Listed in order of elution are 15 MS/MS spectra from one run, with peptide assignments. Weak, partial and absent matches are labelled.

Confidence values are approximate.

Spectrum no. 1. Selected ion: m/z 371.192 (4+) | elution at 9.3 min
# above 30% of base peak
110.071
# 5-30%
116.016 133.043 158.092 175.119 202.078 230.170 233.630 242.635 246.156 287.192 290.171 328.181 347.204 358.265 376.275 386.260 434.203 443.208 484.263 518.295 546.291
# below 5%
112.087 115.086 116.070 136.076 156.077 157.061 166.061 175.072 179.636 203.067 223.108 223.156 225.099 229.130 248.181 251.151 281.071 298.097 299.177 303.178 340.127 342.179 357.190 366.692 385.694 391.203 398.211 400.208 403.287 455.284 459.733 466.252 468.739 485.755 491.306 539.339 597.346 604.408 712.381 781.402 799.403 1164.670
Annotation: 110.071 = immonium H | 347.204 = y3 | 443.208 = b6(2+) | 386.260 = b2 | 175.119 = y1 | 546.291 = b3 | 287.192 = b1 | 133.043 = immonium C(cam) | 434.203 = b6-H2O(2+) | 242.635 = y4(2+) | 358.265 = a2 | 233.630 = y4-H2O(2+) | 246.156 = y2 | 484.263 = y4 | 518.295 = a3 | 158.092 = y1-NH3 | 230.170 = whole tag | 290.171 = y5-H2O(2+) | 466.252 = y4-H2O | 342.179 = b4(2+) | 799.403 = y7 | 597.346 = y5 | 385.694 = b5(2+) | 299.177 = y5(2+) | 175.072 = int SD-CO | 203.067 = int SD | 340.127 = int HSD | 400.208 = y7(2+) | 366.692 = parent-H2O(4+) | 251.151 = int LH | 229.130 = y2-NH3 | 468.739 = y8(2+) | 112.087 = immonium R-NH3 | 459.733 = y8-H2O(2+) | 298.097 = int C[Carbamidomethyl]H | 391.203 = y7-H2O(2+) | 225.099 = int HS | 781.402 = y7-H2O | 712.381 = y6 | 223.156 = int LH-CO
Proposed sequence: [TMT6plex]-GVC[Carbamidomethyl]HSDLHTAR
Match confidence: confident
Share of listed intensity explained: 80%; Backbone bonds with an ion: 10 of 10; Measured neutral mass: 1480.739 Da

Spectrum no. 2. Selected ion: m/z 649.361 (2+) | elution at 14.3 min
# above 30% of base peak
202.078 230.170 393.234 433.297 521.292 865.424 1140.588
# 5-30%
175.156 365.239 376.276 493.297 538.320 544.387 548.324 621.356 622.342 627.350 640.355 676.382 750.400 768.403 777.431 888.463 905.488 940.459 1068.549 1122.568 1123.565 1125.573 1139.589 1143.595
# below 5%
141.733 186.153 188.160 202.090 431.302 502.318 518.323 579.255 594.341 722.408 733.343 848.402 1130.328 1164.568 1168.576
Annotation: 433.297 = y2 | 230.170 = whole tag | 865.424 = b5 | 521.292 = b2 | 393.234 = b1 | 548.324 = y3 | 777.431 = y5 | 905.488 = y6 | 493.297 = a2 | 365.239 = a1 | 622.342 = b3 | 676.382 = y4 | 750.400 = b4 | 640.355 = parent-H2O(2+) | 888.463 = y6-NH3 | 376.276 = y1 | 594.341 = a3 | 722.408 = a4 | 848.402 = b5-NH3
Proposed sequence: [TMT6plex]-YQTQN[Deamidated]GK[TMT6plex]
Match confidence: confident
Share of listed intensity explained: 58%; Backbone bonds with an ion: 6 of 6; Measured neutral mass: 1296.707 Da

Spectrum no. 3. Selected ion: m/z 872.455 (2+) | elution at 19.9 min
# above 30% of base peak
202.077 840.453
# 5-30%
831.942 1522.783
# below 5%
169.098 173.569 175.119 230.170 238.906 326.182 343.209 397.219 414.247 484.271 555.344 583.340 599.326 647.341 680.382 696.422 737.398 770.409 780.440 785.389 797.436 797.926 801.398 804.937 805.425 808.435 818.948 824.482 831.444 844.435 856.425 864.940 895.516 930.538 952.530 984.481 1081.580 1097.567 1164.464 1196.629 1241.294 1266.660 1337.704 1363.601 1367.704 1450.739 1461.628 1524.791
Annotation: 840.453 = parent-CH4SO(2+) | 984.481 = y10 | 230.170 = whole tag | 696.422 = b5-CH4SO | 1097.567 = y11 | 583.340 = b4-CH4SO | 856.425 = y9 | 326.182 = y3-NH3 | 1367.704 = y14 | 484.271 = b3-CH4SO | 1081.580 = b9-CH4SO | 824.482 = b6-CH4SO | 599.326 = y6 | 343.209 = y3 | 785.389 = y8 | 175.119 = y1 | 1337.704 = b12-CH4SO | 1266.660 = b11-CH4SO | 1196.629 = y12 | 397.219 = y4-NH3 | 895.516 = b7-CH4SO | 414.247 = y4 | 647.341 = b4
Proposed sequence: [TMT6plex]-M[Oxidation]GNVLQAGEGQAPAR
Match confidence: probable
Share of listed intensity explained: 63%; Backbone bonds with an ion: 10 of 14; Measured neutral mass: 1742.895 Da

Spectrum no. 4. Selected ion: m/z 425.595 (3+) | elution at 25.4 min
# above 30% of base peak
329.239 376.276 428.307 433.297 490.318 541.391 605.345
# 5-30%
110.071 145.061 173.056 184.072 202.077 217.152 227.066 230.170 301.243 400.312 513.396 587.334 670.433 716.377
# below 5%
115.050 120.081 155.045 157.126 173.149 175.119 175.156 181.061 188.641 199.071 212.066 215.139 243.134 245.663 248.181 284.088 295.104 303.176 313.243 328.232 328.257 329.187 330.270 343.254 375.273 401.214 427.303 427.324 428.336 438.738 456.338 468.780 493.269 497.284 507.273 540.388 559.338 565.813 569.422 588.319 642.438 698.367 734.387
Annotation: 428.307 = b2 | 541.391 = b3 | 329.239 = b1 | 433.297 = y2 | 376.276 = y1 | 490.318 = y3 | 605.345 = y4 | 230.170 = whole tag | 670.433 = b4 | 301.243 = a1 | 145.061 = int N[Deamidated]G-CO | 400.312 = a2 | 716.377 = y5-H2O | 173.056 = int N[Deamidated]G | 217.152 = y2(2+) | 587.334 = y4-H2O | 513.396 = a3 | 734.387 = y5 | 642.438 = a4 | 115.050 = int GG | 588.319 = y4-NH3 | 245.663 = y3(2+) | 243.134 = int LE | 188.641 = y1(2+) | 303.176 = y4(2+) | 215.139 = int LE-CO
Proposed sequence: [TMT6plex]-VVLEN[Deamidated]GGK[TMT6plex]
Match confidence: confident
Share of listed intensity explained: 82%; Backbone bonds with an ion: 7 of 7; Measured neutral mass: 1273.763 Da

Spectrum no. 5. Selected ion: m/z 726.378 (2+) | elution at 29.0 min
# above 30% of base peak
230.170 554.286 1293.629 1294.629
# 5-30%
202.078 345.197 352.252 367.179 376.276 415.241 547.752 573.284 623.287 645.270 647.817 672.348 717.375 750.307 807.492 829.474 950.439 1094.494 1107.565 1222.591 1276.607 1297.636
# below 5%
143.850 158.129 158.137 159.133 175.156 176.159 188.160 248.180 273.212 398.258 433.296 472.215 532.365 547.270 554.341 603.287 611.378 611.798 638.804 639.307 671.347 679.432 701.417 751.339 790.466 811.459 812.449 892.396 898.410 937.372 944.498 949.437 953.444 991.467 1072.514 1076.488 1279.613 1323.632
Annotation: no assignments
Proposed sequence: not identified
Measured neutral mass: 1450.741 Da

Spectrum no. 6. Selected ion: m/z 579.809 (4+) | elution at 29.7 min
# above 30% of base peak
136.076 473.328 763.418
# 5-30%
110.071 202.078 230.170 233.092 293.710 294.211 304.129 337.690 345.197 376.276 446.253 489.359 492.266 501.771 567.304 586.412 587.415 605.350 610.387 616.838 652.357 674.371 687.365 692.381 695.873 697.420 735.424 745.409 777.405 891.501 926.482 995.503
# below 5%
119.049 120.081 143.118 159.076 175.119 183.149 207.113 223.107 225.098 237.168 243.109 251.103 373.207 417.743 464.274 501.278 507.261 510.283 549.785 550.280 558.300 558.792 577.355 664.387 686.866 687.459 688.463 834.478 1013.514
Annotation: 136.076 = immonium Y | 473.328 = y2 | 763.418 = b5 | 692.381 = b4 | 674.371 = b4-H2O | 567.304 = y8(2+) | 695.873 = y11(2+) | 492.266 = b2 | 376.276 = y1 | 605.350 = b3 | 616.838 = y9(2+) | 652.357 = y10(2+) | 697.420 = y4 | 230.170 = whole tag | 745.409 = b5-H2O | 610.387 = y3 | 110.071 = immonium H | 446.253 = y6(2+) | 735.424 = a5 | 233.092 = int YS-H2O | 501.771 = y7-NH3(2+) | 345.197 = b1 | 995.503 = b7-H2O | 777.405 = y12(2+) | 687.365 = y11-NH3(2+) | 891.501 = y6 | 926.482 = b6 | 243.109 = int NQ | 558.792 = y8-NH3(2+) | 417.743 = y5(2+) | 686.866 = y11-H2O(2+) | 159.076 = int SA | 558.300 = y8-H2O(2+) | 1013.514 = b7 | 834.478 = y5 | 251.103 = int YS | 510.283 = y7(2+) | 223.107 = int YS-CO | 501.278 = y7-H2O(2+) | 464.274 = a2 | 237.168 = y2(2+) | 120.081 = immonium F | 225.098 = int HS | 577.355 = a3 | 664.387 = a4
Proposed sequence: [TMT6plex]-DFLSAYSAVNQGHSHPK[TMT6plex]
Match confidence: confident
Share of listed intensity explained: 85%; Backbone bonds with an ion: 16 of 16; Measured neutral mass: 2315.207 Da

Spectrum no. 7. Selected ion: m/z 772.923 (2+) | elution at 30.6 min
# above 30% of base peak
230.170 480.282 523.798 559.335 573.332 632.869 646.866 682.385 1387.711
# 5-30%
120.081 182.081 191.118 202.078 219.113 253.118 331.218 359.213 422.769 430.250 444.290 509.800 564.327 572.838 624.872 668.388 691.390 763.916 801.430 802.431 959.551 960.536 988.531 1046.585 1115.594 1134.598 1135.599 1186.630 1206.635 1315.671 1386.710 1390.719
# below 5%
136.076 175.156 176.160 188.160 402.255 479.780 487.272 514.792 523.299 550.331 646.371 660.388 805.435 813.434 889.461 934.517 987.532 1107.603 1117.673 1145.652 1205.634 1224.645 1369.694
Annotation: 646.866 = b8(2+) | 480.282 = b5(2+) | 573.332 = b7(2+) | 523.798 = b6(2+) | 682.385 = b9(2+) | 230.170 = whole tag | 359.213 = b1 | 1186.630 = y9 | 763.916 = parent-H2O(2+) | 331.218 = a1 | 564.327 = b7-H2O(2+) | 430.250 = b2 | 959.551 = b5 | 1115.594 = y8 | 1046.585 = b6 | 182.081 = y1 | 120.081 = immonium F | 253.118 = y2 | 219.113 = int FA | 191.118 = int FA-CO | 1145.652 = b7 | 514.792 = b6-H2O(2+) | 487.272 = b3 | 402.255 = a2 | 136.076 = immonium Y
Proposed sequence: [TMT6plex]-EAGK[TMT6plex]DSVFAY
Match confidence: confident
Share of listed intensity explained: 57%; Backbone bonds with an ion: 8 of 9; Measured neutral mass: 1543.831 Da

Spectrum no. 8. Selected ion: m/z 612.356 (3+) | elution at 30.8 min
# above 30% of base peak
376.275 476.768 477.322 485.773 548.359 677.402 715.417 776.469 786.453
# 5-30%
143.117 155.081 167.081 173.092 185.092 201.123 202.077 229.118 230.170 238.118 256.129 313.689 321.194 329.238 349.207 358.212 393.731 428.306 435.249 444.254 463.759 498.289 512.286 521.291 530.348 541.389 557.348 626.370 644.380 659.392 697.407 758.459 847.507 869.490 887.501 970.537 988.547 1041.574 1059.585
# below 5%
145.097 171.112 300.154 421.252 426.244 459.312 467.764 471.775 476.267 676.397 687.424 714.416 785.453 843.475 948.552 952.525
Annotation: no assignments
Proposed sequence: unidentified
Measured neutral mass: 1834.046 Da

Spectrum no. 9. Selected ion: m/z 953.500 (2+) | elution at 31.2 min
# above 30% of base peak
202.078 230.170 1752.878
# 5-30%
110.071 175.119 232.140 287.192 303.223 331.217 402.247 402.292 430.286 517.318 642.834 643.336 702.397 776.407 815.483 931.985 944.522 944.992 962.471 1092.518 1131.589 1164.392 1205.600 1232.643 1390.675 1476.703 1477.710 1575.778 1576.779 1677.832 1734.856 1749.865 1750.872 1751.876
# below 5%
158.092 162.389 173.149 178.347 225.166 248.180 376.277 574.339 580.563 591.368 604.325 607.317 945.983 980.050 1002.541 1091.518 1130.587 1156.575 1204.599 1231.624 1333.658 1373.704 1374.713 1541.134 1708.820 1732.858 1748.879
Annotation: 230.170 = whole tag | 331.217 = b1 | 944.992 = parent-NH3(2+) | 430.286 = b2 | 962.471 = y10 | 175.119 = y1 | 702.397 = b5 | 517.318 = b3 | 815.483 = b6 | 303.223 = a1 | 776.407 = y8 | 944.522 = b7 | 1476.703 = y15 | 402.292 = a2 | 232.140 = y2 | 1131.589 = b9+i | 402.247 = y4 | 1575.778 = y16 | 1130.587 = b9 | 1091.518 = y11 | 1204.599 = y12 | 604.325 = y6 | 1374.713 = b12+i | 1373.704 = b12 | 158.092 = y1-NH3 | 1231.624 = b10 | 574.339 = b4
Proposed sequence: [TMT6plex]-TVSGQLEGETAAMGLGR
Match confidence: confident
Share of listed intensity explained: 40%; Backbone bonds with an ion: 14 of 16; Measured neutral mass: 1904.985 Da

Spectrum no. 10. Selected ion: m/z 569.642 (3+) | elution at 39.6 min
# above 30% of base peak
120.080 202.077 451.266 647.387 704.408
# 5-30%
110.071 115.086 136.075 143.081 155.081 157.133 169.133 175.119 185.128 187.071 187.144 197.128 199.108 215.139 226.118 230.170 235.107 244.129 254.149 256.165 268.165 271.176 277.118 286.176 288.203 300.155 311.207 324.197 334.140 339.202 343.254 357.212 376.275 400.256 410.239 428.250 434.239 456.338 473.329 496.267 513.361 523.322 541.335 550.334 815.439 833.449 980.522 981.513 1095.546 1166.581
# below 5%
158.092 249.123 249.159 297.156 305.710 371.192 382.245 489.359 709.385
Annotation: 120.080 = immonium F | 704.408 = y6 | 647.387 = y5 | 451.266 = y3 | 833.449 = y7 | 550.334 = y4 | 175.119 = y1 | 157.133 = int LA-CO | 115.086 = a2 | 244.129 = b3 | 226.118 = b3-H2O | 143.081 = b2 | 169.133 = int PV-CO | 410.239 = b5-H2O | 324.197 = y5(2+) | 155.081 = int GP | 185.128 = int LA | 815.439 = y7-H2O | 136.075 = immonium Y | 339.202 = b4-H2O | 980.522 = y8 | 286.176 = int ATL | 428.250 = b5 | 357.212 = b4 | 1166.581 = y10 | 215.139 = int TL | 1095.546 = y9 | 187.144 = int TL-CO | 277.118 = int FE | 288.203 = y2 | 268.165 = int ATL-H2O | 523.322 = b6-H2O | 197.128 = int PV | 271.176 = y2-NH3 | 254.149 = int GPV | 334.140 = int ADF | 434.239 = y3-NH3 | 187.071 = int AD | 300.155 = int IAD | 541.335 = b6 | 256.165 = int AIA | 400.256 = a5 | 249.123 = int FE-CO | 709.385 = b8-H2O | 371.192 = int AIAD | 158.092 = y1-NH3
Proposed sequence: AATLAIADFEGPVYLR
Match confidence: possible
Not ruled out: AATIAIADFEGPVYLR (possible)
Mass alone cannot separate the I and L versions.
Measured neutral mass: 1705.904 Da

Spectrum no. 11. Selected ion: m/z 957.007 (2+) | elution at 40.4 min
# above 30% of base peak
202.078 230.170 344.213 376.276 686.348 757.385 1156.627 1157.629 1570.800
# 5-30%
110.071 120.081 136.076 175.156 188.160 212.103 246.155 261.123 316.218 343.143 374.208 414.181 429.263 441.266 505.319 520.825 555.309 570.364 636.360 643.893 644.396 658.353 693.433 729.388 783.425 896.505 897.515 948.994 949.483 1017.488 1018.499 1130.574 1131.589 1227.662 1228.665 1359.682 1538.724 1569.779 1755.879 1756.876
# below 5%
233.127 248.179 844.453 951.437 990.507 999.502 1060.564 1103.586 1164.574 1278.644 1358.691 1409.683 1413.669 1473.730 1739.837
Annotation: 344.213 = b1 | 230.170 = whole tag | 1157.629 = y7+i | 376.276 = y1 | 1156.627 = y7 | 757.385 = b5 | 686.348 = b4 | 783.425 = y4 | 316.218 = a1 | 555.309 = b3 | 636.360 = y3 | 658.353 = a4 | 505.319 = y2 | 343.143 = int PNM | 212.103 = int PN | 729.388 = a5 | 897.515 = y5+i | 896.505 = y5 | 1227.662 = y8 | 261.123 = int PY | 136.076 = immonium Y | 414.181 = int PNMA | 374.208 = int PYI | 1018.499 = b7+i | 441.266 = b2 | 120.081 = immonium F | 1569.779 = y11 | 1017.488 = b7 | 1130.574 = b8 | 1358.691 = y9 | 999.502 = b7-H2O | 233.127 = int PY-CO
Proposed sequence: [TMT6plex]-NPNMAPYIFMEK[TMT6plex]
Match confidence: confident
Share of listed intensity explained: 68%; Backbone bonds with an ion: 10 of 11; Measured neutral mass: 1911.999 Da

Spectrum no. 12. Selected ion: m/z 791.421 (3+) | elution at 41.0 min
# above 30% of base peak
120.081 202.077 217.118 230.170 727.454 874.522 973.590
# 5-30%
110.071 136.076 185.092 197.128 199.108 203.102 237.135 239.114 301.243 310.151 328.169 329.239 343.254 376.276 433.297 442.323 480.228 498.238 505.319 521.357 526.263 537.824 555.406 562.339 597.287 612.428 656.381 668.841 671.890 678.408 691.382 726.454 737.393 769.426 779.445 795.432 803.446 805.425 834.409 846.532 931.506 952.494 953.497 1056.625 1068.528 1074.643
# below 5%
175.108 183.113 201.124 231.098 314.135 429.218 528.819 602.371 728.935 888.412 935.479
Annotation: 727.454 = b5 | 120.081 = immonium F | 874.522 = b6 | 217.118 = y2 | 230.170 = whole tag | 973.590 = b7 | 110.071 = immonium H | 442.323 = b2 | 555.406 = b3 | 953.497 = y10 | 185.092 = int TT-H2O | 329.239 = b1 | 239.114 = int HT | 846.532 = a6 | 203.102 = int TT | 1074.643 = b8 | 526.263 = y5 | 1068.528 = y11 | 612.428 = b4 | 237.135 = int VH | 795.432 = y8 | 301.243 = a1 | 1056.625 = b8-H2O | 199.108 = y2-H2O | 310.151 = int HTA | 231.098 = int TE | 183.113 = int VT-H2O | 201.124 = int VT | 175.108 = int TT-CO
Proposed sequence: [TMT6plex]-VILGDFVTTEDGTGIVHTAPT
Match confidence: confident
Share of listed intensity explained: 64%; Backbone bonds with an ion: 13 of 20; Measured neutral mass: 2371.241 Da

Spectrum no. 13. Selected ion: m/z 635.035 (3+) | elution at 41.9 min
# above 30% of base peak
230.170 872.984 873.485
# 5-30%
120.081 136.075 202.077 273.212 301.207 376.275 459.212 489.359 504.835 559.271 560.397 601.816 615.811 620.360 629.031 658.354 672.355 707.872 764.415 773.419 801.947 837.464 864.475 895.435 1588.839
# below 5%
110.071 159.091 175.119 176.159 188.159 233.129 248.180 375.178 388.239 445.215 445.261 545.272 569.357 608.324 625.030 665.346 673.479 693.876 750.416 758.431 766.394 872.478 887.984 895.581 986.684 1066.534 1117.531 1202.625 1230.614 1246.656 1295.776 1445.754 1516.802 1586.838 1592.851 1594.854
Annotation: no assignments
Proposed sequence: unassigned
Measured neutral mass: 1902.083 Da

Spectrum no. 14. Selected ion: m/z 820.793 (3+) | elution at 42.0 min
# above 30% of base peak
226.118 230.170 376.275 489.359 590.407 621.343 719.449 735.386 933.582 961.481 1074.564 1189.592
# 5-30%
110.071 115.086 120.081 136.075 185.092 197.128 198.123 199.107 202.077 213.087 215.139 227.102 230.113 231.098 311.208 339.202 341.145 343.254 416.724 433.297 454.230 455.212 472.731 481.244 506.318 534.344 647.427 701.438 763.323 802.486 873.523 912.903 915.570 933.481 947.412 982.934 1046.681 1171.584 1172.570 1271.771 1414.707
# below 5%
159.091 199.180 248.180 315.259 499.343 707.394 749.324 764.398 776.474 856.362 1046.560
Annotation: 1189.592 = b8 | 376.275 = y1 | 226.118 = int PQ | 735.386 = b4 | 961.481 = b6 | 590.407 = y3 | 933.582 = y6 | 621.343 = b3 | 1074.564 = b7 | 489.359 = y2 | 230.170 = whole tag | 719.449 = y4 | 339.202 = int PQI | 341.145 = int NPE | 227.102 = int PE | 343.254 = b1 | 455.212 = int PEID | 198.123 = int PQ-CO | 136.075 = immonium Y | 802.486 = y5-H2O | 454.230 = int NPEI | 213.087 = int DP | 1414.707 = b10 | 199.107 = int PE-CO | 1172.570 = b8-NH3 | 506.318 = b2 | 933.481 = a6 | 1171.584 = b8-H2O | 915.570 = y6-H2O | 185.092 = int DP-CO | 1271.771 = y9 | 197.128 = int IT-H2O | 701.438 = y4-H2O | 215.139 = int IT | 231.098 = int TE | 707.394 = a4 | 315.259 = a1
Proposed sequence: [TMT6plex]-LYDNPEIDPQIITETIK[TMT6plex]
Match confidence: confident
Share of listed intensity explained: 79%; Backbone bonds with an ion: 13 of 16; Measured neutral mass: 2459.357 Da

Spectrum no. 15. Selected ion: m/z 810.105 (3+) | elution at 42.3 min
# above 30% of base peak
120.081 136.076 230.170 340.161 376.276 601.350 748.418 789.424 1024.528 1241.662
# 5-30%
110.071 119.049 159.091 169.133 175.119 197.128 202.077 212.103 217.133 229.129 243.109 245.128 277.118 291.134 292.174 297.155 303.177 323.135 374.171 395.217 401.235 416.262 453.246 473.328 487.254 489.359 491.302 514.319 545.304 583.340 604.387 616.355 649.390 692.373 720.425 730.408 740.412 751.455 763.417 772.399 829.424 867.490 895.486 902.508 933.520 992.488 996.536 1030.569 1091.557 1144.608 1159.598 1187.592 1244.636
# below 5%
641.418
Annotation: 120.081 = immonium F | 136.076 = immonium Y | 376.276 = y1 | 230.170 = whole tag | 604.387 = y3 | 491.302 = y2 | 829.424 = b6 | 992.488 = b7 | 751.455 = y4 | 1091.557 = b8
Proposed sequence: [TMT6plex]-NEIGADYVVESTGLFLDK[TMT6plex]
Match confidence: probable
Share of listed intensity explained: 32%; Backbone bonds with an ion: 7 of 17; Measured neutral mass: 2427.293 Da

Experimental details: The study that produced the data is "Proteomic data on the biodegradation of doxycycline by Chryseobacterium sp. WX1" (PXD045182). Taxonomy: Chryseobacterium sp. P567. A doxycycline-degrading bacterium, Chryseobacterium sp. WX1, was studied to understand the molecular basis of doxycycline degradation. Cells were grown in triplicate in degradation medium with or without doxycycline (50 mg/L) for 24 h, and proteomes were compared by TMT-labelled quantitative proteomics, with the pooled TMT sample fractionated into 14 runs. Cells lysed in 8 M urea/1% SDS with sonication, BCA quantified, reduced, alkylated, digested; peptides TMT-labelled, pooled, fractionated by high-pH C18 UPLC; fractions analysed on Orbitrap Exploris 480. Experimental condition: strain: WX1; material: cells; time: 24 h; medium: doxycycline degradation medium. The digestion used trypsin. Tandem mass spectra were obtained on Orbitrap Exploris 480 by means of HCD fragmentation.